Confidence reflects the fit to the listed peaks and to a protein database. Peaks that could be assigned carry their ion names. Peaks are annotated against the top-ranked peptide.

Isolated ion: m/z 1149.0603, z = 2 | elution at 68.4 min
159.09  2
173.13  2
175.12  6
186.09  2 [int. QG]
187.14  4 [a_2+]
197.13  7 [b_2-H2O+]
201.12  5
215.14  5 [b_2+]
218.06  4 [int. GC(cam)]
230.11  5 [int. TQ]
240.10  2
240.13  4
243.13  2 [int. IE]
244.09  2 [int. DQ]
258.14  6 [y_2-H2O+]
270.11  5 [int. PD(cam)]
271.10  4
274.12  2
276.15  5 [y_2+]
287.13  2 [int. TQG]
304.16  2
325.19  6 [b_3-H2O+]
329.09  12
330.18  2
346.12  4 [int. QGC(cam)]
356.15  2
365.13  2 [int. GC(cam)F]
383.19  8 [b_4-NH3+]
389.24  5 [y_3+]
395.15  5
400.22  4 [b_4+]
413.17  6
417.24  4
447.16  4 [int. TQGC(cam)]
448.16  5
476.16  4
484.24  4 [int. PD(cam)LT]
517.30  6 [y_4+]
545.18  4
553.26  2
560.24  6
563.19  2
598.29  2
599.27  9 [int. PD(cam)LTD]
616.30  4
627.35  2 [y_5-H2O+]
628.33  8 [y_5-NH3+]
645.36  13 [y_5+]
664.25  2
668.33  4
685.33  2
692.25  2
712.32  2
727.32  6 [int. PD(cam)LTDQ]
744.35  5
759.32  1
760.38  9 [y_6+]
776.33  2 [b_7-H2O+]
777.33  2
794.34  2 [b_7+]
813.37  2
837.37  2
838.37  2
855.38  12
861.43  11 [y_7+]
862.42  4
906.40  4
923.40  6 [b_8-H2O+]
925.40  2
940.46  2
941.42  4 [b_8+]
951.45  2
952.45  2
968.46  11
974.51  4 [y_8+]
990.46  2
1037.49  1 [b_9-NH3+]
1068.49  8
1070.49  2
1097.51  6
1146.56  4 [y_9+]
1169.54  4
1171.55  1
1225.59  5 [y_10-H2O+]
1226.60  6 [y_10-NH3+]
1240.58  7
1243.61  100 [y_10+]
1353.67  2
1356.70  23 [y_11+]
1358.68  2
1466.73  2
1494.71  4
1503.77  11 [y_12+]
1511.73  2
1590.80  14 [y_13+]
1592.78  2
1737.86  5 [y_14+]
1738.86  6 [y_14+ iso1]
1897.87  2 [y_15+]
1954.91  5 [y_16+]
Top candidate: LTQGC(cam)FSFLPD(cam)LTDQQIEK (fairly confident)
Modifications: carbamidomethylation on C5 and carbamidomethylation on D11
Chemical formula: C101H157N25O34S
Calculated monoisotopic mass: 2296.1045 Da
Precursor error: +0.7 ppm
Matched intensity: 64%
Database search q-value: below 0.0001
Measured neutral mass: 2296.106 Da
Residues whose order the peaks leave open: L1-T2, E18-K19

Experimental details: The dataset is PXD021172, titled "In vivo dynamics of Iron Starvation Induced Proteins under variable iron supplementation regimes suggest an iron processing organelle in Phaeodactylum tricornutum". Source organism: Phaeodactylum tricornutum. Sample conditions: material: cells. Proteins were cut into peptides with trypsin. Which instrument? Q Exactive Plus.